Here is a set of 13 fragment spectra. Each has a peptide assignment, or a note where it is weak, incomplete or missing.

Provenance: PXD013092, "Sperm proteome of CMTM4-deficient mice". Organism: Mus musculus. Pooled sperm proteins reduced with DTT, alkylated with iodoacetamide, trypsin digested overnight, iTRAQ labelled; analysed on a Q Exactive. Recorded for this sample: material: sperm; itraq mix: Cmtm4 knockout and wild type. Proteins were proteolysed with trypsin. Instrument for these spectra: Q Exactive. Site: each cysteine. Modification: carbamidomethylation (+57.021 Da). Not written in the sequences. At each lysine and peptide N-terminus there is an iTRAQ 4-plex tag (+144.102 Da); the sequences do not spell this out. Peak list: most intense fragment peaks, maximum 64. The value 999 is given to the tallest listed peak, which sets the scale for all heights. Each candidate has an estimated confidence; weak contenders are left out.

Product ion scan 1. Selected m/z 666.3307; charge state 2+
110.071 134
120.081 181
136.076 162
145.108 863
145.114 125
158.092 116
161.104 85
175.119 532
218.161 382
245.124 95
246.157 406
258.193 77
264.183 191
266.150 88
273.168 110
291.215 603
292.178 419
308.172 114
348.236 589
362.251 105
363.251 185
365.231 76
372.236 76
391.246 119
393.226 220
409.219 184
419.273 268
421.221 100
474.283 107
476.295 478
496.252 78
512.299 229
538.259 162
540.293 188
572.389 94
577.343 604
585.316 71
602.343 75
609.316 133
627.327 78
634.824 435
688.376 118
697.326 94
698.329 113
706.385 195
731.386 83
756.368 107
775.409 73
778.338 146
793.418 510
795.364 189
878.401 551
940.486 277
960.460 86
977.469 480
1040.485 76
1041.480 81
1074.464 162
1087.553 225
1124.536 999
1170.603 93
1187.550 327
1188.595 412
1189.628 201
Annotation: no ion series assigned
Top hit: unidentified

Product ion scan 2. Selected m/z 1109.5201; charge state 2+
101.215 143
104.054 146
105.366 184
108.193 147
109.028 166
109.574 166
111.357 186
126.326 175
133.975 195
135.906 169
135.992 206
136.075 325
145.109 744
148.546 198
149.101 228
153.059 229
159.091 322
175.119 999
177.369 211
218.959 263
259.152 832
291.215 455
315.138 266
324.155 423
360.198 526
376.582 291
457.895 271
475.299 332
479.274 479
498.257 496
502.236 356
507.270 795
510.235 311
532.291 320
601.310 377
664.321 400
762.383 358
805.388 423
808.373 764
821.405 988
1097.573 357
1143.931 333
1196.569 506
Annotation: no ion series assigned
Top hit: no confident match

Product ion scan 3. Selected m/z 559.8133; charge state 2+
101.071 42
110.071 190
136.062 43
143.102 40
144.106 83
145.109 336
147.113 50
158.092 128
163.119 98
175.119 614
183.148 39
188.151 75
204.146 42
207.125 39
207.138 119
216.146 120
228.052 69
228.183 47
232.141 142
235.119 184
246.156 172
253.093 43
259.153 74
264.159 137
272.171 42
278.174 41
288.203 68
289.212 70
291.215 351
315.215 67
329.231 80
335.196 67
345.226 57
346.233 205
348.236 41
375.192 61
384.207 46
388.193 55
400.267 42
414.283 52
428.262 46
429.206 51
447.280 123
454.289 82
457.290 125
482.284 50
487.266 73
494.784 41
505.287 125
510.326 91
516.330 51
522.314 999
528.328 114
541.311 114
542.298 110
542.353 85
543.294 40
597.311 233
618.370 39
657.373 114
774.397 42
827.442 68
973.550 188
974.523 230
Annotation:
- 175.119: y1 +R
- 288.203: y2 +L
- 522.314: y4 +PH
- 774.397: y6 +HD
- 232.141: b1 +S
- 345.226: b2 +L
- 482.284: b3 +H
- 597.311: b4 +D
- 158.092: y1-NH3
- 505.287: y4-NH3
- 204.146: a1
- 454.289: a3
- 110.071: imm H
- 145.109: whole tag
Top hit: SLHDPHLR
Posterior probability: 0.75
Could also be: anything else, probability 0.25

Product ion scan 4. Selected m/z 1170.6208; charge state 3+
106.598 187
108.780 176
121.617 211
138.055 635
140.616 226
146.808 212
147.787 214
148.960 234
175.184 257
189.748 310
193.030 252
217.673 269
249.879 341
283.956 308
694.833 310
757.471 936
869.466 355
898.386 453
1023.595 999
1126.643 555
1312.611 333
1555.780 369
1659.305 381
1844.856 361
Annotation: no ion series assigned
Top hit: unassigned

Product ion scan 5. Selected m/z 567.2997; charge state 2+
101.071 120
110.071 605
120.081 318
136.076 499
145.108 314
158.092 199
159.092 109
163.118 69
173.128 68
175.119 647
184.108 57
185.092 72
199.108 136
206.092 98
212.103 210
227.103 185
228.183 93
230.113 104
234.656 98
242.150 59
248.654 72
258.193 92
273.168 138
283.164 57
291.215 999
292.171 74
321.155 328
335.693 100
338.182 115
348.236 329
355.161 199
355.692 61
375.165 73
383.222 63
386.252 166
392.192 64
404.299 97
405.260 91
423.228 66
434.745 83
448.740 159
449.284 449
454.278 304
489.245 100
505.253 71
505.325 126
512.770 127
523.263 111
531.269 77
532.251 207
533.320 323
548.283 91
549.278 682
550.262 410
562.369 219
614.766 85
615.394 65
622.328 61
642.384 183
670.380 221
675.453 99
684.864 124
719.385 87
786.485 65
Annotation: no ion series assigned
Top hit: no peptide assigned

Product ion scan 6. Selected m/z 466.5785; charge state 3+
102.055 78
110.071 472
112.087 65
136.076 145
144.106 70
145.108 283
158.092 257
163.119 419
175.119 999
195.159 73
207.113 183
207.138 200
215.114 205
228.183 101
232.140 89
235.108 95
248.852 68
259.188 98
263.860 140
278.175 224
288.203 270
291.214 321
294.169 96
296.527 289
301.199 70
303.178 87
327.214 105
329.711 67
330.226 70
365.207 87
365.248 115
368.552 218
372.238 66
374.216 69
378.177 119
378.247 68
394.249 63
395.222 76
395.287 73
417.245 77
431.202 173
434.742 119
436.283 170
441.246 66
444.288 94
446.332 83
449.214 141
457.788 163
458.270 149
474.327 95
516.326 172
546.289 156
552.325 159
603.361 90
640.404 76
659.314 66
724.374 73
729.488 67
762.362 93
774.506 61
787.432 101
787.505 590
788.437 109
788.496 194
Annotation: no ion series assigned
Top hit: no confident match

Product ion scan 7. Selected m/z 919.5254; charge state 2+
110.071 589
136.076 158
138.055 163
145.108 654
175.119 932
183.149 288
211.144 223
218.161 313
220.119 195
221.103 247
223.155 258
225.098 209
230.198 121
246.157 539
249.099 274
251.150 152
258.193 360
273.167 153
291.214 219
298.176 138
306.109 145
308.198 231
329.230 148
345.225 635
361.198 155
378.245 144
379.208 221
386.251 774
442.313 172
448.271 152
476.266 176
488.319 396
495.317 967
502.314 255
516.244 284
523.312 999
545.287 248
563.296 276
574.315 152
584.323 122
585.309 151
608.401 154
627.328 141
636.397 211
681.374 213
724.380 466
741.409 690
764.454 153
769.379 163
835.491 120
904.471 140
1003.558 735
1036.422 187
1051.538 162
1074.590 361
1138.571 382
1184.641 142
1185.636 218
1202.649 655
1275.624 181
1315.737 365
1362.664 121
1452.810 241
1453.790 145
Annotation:
- 175.119: y1 +R
- 1202.649: y9
- 1315.737: y10 +L
- 1452.810: y11 +H
- 386.251: b3 +AAV
- 523.312: b4 +H
- 636.397: b5 +L
- 1184.641: y9-H2O
- 1185.636: y9-NH3
- 495.317: a4
- 608.401: a5
- 110.071: imm H
- 145.108: whole tag
Top hit: AAVHLEGKIEQAQR
Posterior probability: 0.55
Could also be: anything else, probability 0.45

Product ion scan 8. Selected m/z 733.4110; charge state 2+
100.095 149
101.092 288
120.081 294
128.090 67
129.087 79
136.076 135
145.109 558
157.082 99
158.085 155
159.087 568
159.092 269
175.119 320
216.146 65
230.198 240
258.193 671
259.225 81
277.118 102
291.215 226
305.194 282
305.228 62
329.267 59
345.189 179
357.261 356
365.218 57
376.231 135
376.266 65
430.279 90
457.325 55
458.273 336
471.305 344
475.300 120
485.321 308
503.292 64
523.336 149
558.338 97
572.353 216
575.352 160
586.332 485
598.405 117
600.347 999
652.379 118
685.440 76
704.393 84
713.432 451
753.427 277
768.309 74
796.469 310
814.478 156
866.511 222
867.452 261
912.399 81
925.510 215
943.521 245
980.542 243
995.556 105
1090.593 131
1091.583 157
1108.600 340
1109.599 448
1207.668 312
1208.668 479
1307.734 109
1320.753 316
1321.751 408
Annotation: no ion series assigned
Top hit: no reliable match

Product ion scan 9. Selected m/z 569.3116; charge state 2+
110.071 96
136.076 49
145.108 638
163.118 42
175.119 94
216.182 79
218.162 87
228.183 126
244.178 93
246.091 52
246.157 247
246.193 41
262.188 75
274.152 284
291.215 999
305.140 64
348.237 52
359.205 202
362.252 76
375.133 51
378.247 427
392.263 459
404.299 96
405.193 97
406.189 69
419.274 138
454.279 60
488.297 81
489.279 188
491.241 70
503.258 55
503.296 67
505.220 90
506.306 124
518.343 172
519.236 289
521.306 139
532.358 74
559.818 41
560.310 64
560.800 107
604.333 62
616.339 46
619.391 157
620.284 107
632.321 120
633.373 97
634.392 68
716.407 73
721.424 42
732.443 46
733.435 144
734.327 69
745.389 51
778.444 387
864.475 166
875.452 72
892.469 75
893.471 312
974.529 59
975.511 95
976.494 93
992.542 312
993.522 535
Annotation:
- 291.215: y1 +K
- 378.247: y2 +S
- 506.306: y3 +Q
- 619.391: y4 +L
- 733.435: y5 +N
- 864.475: y6 +M
- 274.152: b1 +E
- 405.193: b2 +M
- 519.236: b3 +N
- 632.321: b4 +L
- 488.297: y3-H2O
- 489.279: y3-NH3
- 716.407: y5-NH3
- 246.157: a1
- 491.241: a3
- 560.310: prec-H2O++
- 560.800: prec-NH3++
- 145.108: whole tag
Top hit: EMNLQSK
Posterior probability: 0.90
Calculated monoisotopic mass: 1136.6103 Da; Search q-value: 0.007; From protein: Predicted gene, 61592 (Gm61592, A0ABA7IW14); Protein positions: 321-327

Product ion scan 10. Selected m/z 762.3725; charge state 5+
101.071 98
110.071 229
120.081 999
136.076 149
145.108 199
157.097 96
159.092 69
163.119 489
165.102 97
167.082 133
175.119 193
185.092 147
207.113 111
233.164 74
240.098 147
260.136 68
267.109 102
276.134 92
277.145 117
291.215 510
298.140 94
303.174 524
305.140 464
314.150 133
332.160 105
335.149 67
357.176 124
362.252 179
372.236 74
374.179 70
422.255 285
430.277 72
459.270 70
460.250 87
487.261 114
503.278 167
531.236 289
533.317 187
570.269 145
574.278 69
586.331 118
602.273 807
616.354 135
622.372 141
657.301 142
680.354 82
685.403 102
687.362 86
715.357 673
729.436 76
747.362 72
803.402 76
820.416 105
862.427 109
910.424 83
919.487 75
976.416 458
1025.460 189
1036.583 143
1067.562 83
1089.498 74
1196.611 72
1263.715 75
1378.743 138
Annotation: no ion series assigned
Top hit: none found

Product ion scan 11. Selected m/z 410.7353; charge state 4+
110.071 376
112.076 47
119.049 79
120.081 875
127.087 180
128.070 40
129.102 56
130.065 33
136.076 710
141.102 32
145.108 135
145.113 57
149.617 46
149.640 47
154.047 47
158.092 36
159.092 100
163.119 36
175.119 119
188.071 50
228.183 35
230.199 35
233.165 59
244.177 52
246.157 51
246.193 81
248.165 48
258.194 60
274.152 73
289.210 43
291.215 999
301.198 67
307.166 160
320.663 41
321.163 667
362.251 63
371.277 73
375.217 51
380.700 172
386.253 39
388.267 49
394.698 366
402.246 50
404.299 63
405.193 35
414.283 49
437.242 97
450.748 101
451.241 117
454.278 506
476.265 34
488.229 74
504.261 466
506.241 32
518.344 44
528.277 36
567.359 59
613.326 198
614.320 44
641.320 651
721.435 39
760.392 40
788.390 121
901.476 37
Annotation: no ion series assigned
Top hit: unidentified

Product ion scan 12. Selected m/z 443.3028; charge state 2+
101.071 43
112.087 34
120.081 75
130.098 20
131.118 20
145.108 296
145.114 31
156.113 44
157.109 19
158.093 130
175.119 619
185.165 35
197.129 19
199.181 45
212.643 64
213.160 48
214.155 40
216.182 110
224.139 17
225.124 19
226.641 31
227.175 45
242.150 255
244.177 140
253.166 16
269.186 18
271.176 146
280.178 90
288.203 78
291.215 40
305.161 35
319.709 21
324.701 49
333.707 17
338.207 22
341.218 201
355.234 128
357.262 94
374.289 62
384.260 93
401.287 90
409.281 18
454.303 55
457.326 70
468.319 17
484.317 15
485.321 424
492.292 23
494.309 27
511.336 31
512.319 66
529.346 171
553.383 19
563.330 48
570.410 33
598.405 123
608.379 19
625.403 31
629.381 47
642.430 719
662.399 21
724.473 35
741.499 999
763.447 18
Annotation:
- 175.119: y1 +R
- 288.203: y2 +I
- 401.287: y3 +L
- 529.346: y5 +AG
- 642.430: y6 +L
- 244.177: b1 +V
- 357.262: b2 +L
- 485.321: b4 +AG
- 598.405: b5 +L
- 157.109: y1-H2O
- 158.093: y1-NH3
- 271.176: y2-NH3
- 384.260: y3-NH3
- 512.319: y5-NH3
- 625.403: y6-NH3
- 216.182: a1
- 457.326: a4
- 570.410: a5
- 199.181: int. LI-CO
- 227.175: int. LI
- 242.150: int. LAG
- 355.234: int. LAGL
- 112.087: imm R-NH3
- 145.108: whole tag
Top hit: VLAGLIR
Posterior probability: 0.60
Could also be: anything else, probability 0.40

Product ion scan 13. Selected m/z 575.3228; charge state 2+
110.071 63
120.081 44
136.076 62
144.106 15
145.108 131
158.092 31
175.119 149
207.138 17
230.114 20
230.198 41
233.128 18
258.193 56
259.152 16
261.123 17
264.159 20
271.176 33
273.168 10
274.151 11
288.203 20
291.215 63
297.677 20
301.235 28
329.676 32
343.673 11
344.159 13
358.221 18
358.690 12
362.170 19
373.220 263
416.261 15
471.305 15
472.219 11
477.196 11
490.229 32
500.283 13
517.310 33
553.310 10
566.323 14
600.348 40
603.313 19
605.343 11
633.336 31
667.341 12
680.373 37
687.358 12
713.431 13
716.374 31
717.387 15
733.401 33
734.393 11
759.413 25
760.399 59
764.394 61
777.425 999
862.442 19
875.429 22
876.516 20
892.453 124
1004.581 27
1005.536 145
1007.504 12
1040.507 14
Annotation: no ion series assigned
Top hit: unassigned